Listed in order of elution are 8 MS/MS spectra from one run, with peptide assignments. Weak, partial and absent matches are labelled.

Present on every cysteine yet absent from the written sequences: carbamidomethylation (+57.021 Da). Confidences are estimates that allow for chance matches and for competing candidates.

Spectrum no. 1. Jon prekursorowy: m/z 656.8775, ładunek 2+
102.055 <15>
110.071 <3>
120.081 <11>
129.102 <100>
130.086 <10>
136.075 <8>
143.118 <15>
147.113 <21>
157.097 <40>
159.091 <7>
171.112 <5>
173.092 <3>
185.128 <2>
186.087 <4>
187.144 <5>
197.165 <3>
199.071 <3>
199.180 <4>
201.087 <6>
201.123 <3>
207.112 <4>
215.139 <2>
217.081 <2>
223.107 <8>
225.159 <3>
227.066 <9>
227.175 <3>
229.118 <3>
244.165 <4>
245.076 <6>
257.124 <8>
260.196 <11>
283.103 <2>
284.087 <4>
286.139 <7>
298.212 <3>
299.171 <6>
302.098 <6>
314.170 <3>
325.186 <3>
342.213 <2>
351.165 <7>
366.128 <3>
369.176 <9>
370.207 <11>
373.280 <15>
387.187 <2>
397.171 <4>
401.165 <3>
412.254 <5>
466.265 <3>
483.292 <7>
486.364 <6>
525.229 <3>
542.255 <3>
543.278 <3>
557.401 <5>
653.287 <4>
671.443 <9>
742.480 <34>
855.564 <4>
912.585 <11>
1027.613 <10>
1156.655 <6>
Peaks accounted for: 102.055 -> Imm-E | 129.102 -> a2 | 130.086 -> y1-NH3 | 143.118 -> int. GI-CO | 147.113 -> y1 | 157.097 -> b2 | 171.112 -> int. GI | 185.128 -> int. IA | 186.087 -> int. AN | 199.180 -> int. IL-CO | 201.123 -> int. VE-CO | 217.081 -> int. ED-CO | 227.066 -> int. ED-H2O | 227.175 -> int. IL | 229.118 -> int. VE | 245.076 -> int. ED | 257.124 -> int. ANA | 260.196 -> y2 | 284.087 -> int. EDG-H2O | 286.139 -> b3 | 298.212 -> int. AIL | 299.171 -> int. IAN | 302.098 -> int. EDG | 370.207 -> int. IANA | 373.280 -> y3 | 401.165 -> b4 | 412.254 -> int. NAIL | 486.364 -> y4 | 557.401 -> y5 | 671.443 -> y6 | 742.480 -> y7 | 855.564 -> y8 | 912.585 -> y9 | 1027.613 -> y10 | 1156.655 -> y11
Peptide: GVEDGIANAILIK
Confidence: 0.99
Competing matches: none found
Mods: none; Calculated monoisotopic mass: 1311.7398 Da; Intensity explained: 76%; Source protein: Enolase (eno, B5Y9E0)

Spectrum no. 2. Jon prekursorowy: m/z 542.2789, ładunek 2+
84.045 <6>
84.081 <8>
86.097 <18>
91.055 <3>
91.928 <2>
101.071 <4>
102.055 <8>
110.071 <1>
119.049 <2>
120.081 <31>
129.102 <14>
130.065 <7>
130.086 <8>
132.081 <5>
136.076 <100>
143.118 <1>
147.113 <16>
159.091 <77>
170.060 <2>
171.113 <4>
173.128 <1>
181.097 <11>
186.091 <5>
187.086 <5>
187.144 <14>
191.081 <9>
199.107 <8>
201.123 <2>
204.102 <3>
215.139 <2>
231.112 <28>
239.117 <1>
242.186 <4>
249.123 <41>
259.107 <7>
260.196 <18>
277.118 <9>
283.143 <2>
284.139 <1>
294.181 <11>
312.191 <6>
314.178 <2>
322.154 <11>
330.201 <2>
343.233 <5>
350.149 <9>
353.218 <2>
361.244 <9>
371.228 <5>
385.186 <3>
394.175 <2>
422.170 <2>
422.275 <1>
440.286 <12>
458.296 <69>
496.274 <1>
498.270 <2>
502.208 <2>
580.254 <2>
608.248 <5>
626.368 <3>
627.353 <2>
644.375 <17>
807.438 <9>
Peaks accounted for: 84.045 -> Imm-E-H2O | 84.081 -> Imm-K-NH3 | 86.097 -> Imm-L/I | 102.055 -> a1 | 120.081 -> Imm-F | 129.102 -> y1-H2O | 130.086 -> y1-NH3 | 136.076 -> Imm-Y | 147.113 -> y1 | 159.091 -> Imm-W | 171.113 -> int. PT-CO | 181.097 -> int. PT-H2O | 187.144 -> int. TL-CO | 199.107 -> int. PT | 215.139 -> int. TL | 242.186 -> y2-H2O | 249.123 -> a2 | 259.107 -> b2-H2O | 260.196 -> y2 | 277.118 -> b2 | 284.139 -> int. WP | 294.181 -> int. PTL-H2O | 312.191 -> int. PTL | 314.178 -> y5-NH3²⁺ | 322.154 -> int. YW-CO | 343.233 -> y3-H2O | 350.149 -> int. YW | 361.244 -> y3 | 385.186 -> int. WPT | 422.170 -> b3-H2O | 440.286 -> y4-H2O | 458.296 -> y4 | 498.270 -> int. WPTL | 608.248 -> b4-H2O | 626.368 -> y5-H2O | 627.353 -> y5-NH3 | 644.375 -> y5 | 807.438 -> y6
Peptide: EFYWPTLK
Confidence: 0.99
Competing matches: none found
Mods: none; Calculated monoisotopic mass: 1082.5437 Da; Intensity explained: 85%

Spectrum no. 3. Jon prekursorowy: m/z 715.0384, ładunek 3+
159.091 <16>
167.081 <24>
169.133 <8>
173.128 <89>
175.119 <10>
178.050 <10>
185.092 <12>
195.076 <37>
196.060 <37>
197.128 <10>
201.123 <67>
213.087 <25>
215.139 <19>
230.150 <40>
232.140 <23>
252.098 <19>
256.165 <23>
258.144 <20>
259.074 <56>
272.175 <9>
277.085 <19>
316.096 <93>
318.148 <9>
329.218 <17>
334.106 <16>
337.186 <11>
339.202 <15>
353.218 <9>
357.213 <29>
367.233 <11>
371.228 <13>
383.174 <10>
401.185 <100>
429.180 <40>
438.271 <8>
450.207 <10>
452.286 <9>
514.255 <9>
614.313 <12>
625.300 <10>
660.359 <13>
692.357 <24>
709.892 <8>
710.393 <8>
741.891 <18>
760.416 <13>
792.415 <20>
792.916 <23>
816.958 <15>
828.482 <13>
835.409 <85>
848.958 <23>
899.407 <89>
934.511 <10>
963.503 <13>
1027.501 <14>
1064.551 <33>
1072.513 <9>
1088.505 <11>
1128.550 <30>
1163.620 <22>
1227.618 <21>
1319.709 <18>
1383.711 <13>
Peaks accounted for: 175.119 -> y1 | 213.087 -> b2-CH4SO | 232.140 -> y2 | 256.165 -> int. VGV | 258.144 -> int. TVG | 259.074 -> b2-H2O | 277.085 -> b2 | 316.096 -> b3-H2O | 318.148 -> int. M(ox)GI | 329.218 -> int. VTK | 334.106 -> b3 | 357.213 -> int. TVGV | 371.228 -> int. LTVG | 429.180 -> b4-H2O | 450.207 -> y7²⁺ | 514.255 -> y8²⁺ | 614.313 -> y10²⁺ | 660.359 -> y12-CH4SO²⁺ | 692.357 -> y12²⁺ | 709.892 -> y13-CH4SO²⁺ | 710.393 -> y13-CH4SO²⁺ iso1 | 741.891 -> y13²⁺ | 760.416 -> y14-CH4SO²⁺ | 792.415 -> y14²⁺ | 792.916 -> y14²⁺ iso1 | 816.958 -> y15-CH4SO²⁺ | 835.409 -> y7-CH4SO | 848.958 -> y15²⁺ | 899.407 -> y7 | 963.503 -> y8-CH4SO | 1027.501 -> y8 | 1064.551 -> y9-CH4SO | 1128.550 -> y9 | 1163.620 -> y10-CH4SO | 1227.618 -> y10 | 1319.709 -> y12-CH4SO | 1383.711 -> y12
Peptide: EM(ox)GILTVGVVTKPFM(ox)FEGR
Confidence: 0.99
Competing matches: none found
Mods: oxidation on M2 and oxidation on M15; Calculated monoisotopic mass: 2142.0853 Da; Intensity explained: 60%; Source protein: Cell division protein FtsZ (ftsZ, A3DCK4)

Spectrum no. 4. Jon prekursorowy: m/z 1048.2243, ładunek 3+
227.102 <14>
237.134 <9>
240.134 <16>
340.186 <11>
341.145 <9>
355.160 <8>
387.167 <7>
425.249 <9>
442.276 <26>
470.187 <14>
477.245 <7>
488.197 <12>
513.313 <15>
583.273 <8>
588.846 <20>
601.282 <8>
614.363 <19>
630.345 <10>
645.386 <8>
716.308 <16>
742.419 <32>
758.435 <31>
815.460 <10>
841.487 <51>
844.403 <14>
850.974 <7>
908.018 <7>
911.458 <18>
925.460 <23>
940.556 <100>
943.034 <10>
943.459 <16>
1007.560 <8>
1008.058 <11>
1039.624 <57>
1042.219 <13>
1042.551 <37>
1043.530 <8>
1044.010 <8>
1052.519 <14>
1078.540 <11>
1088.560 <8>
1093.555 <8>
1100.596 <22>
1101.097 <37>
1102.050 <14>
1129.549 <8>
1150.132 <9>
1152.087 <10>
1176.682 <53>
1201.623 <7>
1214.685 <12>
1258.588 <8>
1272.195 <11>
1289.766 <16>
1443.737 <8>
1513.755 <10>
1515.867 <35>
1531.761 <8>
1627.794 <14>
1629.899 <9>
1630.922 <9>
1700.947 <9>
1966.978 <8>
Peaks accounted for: 227.102 -> int. PE | 237.134 -> int. HV | 240.134 -> b2-H2O | 340.186 -> int. PEL | 341.145 -> int. NPE | 355.160 -> b3-H2O | 387.167 -> int. WEA | 425.249 -> y4-NH3 | 442.276 -> y4 | 470.187 -> b4-H2O | 477.245 -> int. PELH | 488.197 -> b4 | 513.313 -> y5 | 583.273 -> b5-H2O | 588.846 -> y11²⁺ | 601.282 -> b5 | 614.363 -> y6 | 645.386 -> y12²⁺ | 716.308 -> b6 | 742.419 -> y7 | 758.435 -> y14²⁺ | 815.460 -> y15²⁺ | 841.487 -> y8 | 844.403 -> b7 | 850.974 -> y16²⁺ | 925.460 -> b8-H2O | 940.556 -> y9 | 943.034 -> y18²⁺ | 1007.560 -> y19²⁺ | 1008.058 -> y19²⁺ iso1 | 1039.624 -> y10 | 1042.219 -> precursor-H2O³⁺ | 1042.551 -> precursor-NH3³⁺ | 1044.010 -> b18-NH3²⁺ | 1052.519 -> b18²⁺ | 1100.596 -> y20²⁺ | 1101.097 -> y20²⁺ iso1 | 1102.050 -> b19²⁺ | 1129.549 -> b9 | 1150.132 -> y21²⁺ | 1176.682 -> y11 | 1258.588 -> b10 | 1289.766 -> y12 | 1513.755 -> b13 | 1515.867 -> y14 | 1627.794 -> b14 | 1629.899 -> y15 | 1700.947 -> y16 | 1966.978 -> b17
Peptide: EKDDIDKVWEALANPELHVVVQTAPAVR
Confidence: 0.99
Competing matches: none found
Mods: none; Calculated monoisotopic mass: 3141.6459 Da; Intensity explained: 86%; Source protein: Hydrogenase, Fe-only (Cthe_0342, A3DCA1)

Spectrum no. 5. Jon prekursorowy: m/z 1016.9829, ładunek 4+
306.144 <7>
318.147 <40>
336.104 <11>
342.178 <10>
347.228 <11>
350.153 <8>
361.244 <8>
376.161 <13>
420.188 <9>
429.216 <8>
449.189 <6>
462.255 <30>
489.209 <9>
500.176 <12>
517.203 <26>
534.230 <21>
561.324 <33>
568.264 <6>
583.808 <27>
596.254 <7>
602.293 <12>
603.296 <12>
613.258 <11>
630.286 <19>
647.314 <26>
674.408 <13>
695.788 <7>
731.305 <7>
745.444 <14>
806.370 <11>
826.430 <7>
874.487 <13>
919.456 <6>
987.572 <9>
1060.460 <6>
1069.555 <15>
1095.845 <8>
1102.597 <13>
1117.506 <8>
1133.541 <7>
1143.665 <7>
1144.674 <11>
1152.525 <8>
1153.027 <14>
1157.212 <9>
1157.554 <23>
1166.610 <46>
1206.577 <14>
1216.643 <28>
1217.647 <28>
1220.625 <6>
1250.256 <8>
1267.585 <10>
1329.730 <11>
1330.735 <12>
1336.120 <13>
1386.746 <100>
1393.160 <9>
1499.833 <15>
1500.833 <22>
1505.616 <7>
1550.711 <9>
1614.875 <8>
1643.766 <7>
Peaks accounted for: 318.147 -> b3 | 336.104 -> int. GM(ox)M | 342.178 -> int. PPF | 350.153 -> int. MFA | 361.244 -> y3 | 429.216 -> int. PPFS | 449.189 -> b4 | 568.264 -> a5 | 583.808 -> y10²⁺ | 596.254 -> b5 | 603.296 -> b6-CH4SO | 1069.555 -> y9 | 1095.845 -> y28³⁺ | 1133.541 -> y29³⁺ | 1157.212 -> y30³⁺ | 1157.554 -> y30³⁺ iso1 | 1166.610 -> y10 | 1267.585 -> y21²⁺ | 1336.120 -> y22²⁺
Peptide: IGM(ox)MFALSVDEALHDNFSDRDELFEPPFSTFEITK
Confidence: 0.80
Competing matches: IGMM(ox)FALSVDEALHDNFSDRDELFEPPFSTFEITK 0.05
Source protein: Succinyl-diaminopimelate desuccinylase (COPRO5265_0246, B5Y767)

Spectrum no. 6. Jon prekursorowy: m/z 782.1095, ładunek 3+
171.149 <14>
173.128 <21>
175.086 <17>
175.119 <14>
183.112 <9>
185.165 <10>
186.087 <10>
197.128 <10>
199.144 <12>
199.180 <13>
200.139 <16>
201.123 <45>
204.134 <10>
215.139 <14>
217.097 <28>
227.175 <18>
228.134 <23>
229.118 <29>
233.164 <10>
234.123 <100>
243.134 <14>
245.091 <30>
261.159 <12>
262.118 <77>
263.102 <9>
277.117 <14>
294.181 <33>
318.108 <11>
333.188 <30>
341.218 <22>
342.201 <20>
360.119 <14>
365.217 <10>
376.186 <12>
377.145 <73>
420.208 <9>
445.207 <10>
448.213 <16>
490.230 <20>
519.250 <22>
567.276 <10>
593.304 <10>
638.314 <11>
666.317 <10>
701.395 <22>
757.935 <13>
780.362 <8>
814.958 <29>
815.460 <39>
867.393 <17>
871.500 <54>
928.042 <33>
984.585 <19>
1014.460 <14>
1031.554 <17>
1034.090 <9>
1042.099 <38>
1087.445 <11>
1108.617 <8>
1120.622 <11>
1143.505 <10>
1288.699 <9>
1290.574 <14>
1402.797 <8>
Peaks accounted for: 183.112 -> y3²⁺ | 186.087 -> int. NA | 197.128 -> int. PV | 199.180 -> int. LL-CO | 200.139 -> int. LN-CO | 201.123 -> int. DL-CO | 215.139 -> int. IT | 227.175 -> int. LL | 228.134 -> int. LN | 229.118 -> int. DL | 234.123 -> a2 | 243.134 -> int. LE | 245.091 -> b2-NH3 | 262.118 -> b2 | 263.102 -> int. FD | 294.181 -> y2 | 341.218 -> int. LLN | 342.201 -> int. DLL | 360.119 -> b3-NH3 | 365.217 -> y3 | 376.186 -> int. FDL | 377.145 -> b3 | 490.230 -> b4 | 593.304 -> y5 | 701.395 -> y12²⁺ | 757.935 -> y13²⁺ | 814.958 -> y14²⁺ | 815.460 -> y14²⁺ iso1 | 871.500 -> y15²⁺ | 928.042 -> y16²⁺ | 984.585 -> y17²⁺ | 1031.554 -> y9 | 1042.099 -> y18²⁺ | 1288.699 -> y11
Peptide: NFDLLLNIITRPVLENNAFK
Confidence: 0.99
Competing matches: none found
Mods: none; Calculated monoisotopic mass: 2343.2951 Da; Intensity explained: 69%; Source protein: Peptidase M16 domain protein (Cthe_0986, A3DE39)

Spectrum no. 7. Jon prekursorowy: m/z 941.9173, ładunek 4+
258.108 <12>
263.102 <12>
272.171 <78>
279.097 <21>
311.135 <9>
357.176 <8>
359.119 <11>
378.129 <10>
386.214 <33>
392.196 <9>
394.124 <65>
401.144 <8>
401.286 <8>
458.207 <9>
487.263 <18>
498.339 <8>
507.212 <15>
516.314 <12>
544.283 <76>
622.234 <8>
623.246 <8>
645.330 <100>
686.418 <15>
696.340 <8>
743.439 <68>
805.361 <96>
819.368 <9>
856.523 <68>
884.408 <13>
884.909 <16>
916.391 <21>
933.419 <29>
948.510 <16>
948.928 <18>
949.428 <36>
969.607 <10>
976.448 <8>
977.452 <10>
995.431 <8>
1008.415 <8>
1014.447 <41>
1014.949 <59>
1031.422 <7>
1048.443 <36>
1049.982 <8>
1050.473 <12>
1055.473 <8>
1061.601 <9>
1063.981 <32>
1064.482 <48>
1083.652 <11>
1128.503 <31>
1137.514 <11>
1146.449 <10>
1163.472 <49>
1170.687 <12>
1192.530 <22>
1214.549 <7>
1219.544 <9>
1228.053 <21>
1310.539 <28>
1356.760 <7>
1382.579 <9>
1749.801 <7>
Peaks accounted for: 258.108 -> int. EQ | 263.102 -> int. FD | 272.171 -> y2 | 279.097 -> b2 | 357.176 -> int. VEQ | 359.119 -> int. DDQ | 378.129 -> int. FDD | 386.214 -> y3 | 394.124 -> b3 | 458.207 -> y8-H2O²⁺ | 487.263 -> y4 | 507.212 -> b4 | 544.283 -> y5 | 622.234 -> b5 | 645.330 -> y6 | 805.361 -> y7 | 884.408 -> b14²⁺ | 884.909 -> b14²⁺ iso1 | 916.391 -> y8-NH3 | 933.419 -> y8 | 948.928 -> b15²⁺ | 949.428 -> b15²⁺ iso1 | 1008.415 -> b8 | 1014.447 -> b16²⁺ | 1014.949 -> b16²⁺ iso1 | 1031.422 -> y9-NH3 | 1048.443 -> y9 | 1055.473 -> b17-NH3²⁺ | 1063.981 -> b17²⁺ | 1064.482 -> b17²⁺ iso1 | 1128.503 -> b18²⁺ | 1146.449 -> y10-NH3 | 1163.472 -> y10 | 1192.530 -> b19²⁺ | 1219.544 -> b20-NH3²⁺ | 1228.053 -> b20²⁺ | 1310.539 -> y11 | 1749.801 -> b14-H2O
Peptide: DYDIDEKEFLDRLDEMVEQAFDDQCTGTNPR
Confidence: 0.99
Competing matches: none found
Mods: only the fixed ones; Calculated monoisotopic mass: 3763.6254 Da; Intensity explained: 75%; Source protein: Aldehyde-alcohol dehydrogenase (Cthe_0423, A3DCI2)
Likely co-fragmented peptide: EYGCIMQLGGDDQWSNILGGIDLIR (3+, m/z 941.79): 401.286 -> y3 | 516.314 -> y4 | 623.246 -> b5 | 686.418 -> y6 | 743.439 -> y7 | 856.523 -> y8 | 969.607 -> y9 | 995.431 -> b8 | 1083.652 -> y10 | 1170.687 -> y11 | 1356.760 -> y12

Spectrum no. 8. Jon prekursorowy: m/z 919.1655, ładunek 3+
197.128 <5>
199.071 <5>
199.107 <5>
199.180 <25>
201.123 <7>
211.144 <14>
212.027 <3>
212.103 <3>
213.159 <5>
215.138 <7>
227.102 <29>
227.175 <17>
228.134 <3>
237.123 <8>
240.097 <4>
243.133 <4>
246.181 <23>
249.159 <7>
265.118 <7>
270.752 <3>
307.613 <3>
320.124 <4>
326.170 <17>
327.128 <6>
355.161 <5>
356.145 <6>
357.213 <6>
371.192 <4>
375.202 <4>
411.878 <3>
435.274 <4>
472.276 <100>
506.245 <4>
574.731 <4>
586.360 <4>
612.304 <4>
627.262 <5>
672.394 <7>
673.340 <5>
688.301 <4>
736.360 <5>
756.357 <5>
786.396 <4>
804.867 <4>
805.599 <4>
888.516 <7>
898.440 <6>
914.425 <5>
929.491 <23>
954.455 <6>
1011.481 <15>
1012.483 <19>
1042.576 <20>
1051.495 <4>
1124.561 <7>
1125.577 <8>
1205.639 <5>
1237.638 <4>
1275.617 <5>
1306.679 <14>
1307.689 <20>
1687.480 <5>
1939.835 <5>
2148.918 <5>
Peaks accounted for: 199.107 -> int. PE-CO | 199.180 -> a2 | 201.123 -> int. VT | 211.144 -> int. IP | 213.159 -> int. LV | 215.138 -> int. IE-CO | 227.102 -> int. PE | 227.175 -> b2 | 228.134 -> int. LGG | 237.123 -> int. TY-CO | 243.133 -> int. IE | 246.181 -> y2 | 265.118 -> int. TY | 326.170 -> int. PEV | 356.145 -> int. PEE | 357.213 -> y3-H2O | 371.192 -> int. IEQ | 472.276 -> y4 | 672.394 -> y6 | 929.491 -> y8 | 1042.576 -> y9 | 1205.639 -> y10 | 1237.638 -> b12 | 1306.679 -> y11 | 1307.689 -> y11 iso1
Peptide: LIPLPEESMLGGLVTYIEQSLPEVK
Confidence: 0.90
Competing matches: none found
Mods: none; Calculated monoisotopic mass: 2754.4765 Da; Intensity explained: 65%; Source protein: Methylenetetrahydrofolate--tRNA-(uracil-5-)-methyltransferase TrmFO (trmFO, B5Y8G1)

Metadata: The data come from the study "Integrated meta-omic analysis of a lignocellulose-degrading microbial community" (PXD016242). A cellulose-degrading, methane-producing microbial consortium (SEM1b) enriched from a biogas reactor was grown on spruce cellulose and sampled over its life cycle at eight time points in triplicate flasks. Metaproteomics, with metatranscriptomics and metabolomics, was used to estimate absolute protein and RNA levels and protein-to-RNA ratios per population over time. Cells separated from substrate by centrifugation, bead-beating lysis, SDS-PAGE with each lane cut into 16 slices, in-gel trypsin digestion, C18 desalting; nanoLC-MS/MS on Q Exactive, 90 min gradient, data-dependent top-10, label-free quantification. Conditions of this sample: organism: SEM1b microbial consortium (Ruminiclostridium thermocellum, Coprothermobacter proteolyticus, Methanothermobacter thermautotrophicus and others); material: cells from culture; medium: spruce cellulose medium; time: 18 h. Protease for the digest: trypsin. Spectra were acquired by HCD fragmentation; the instrument was Q Exactive.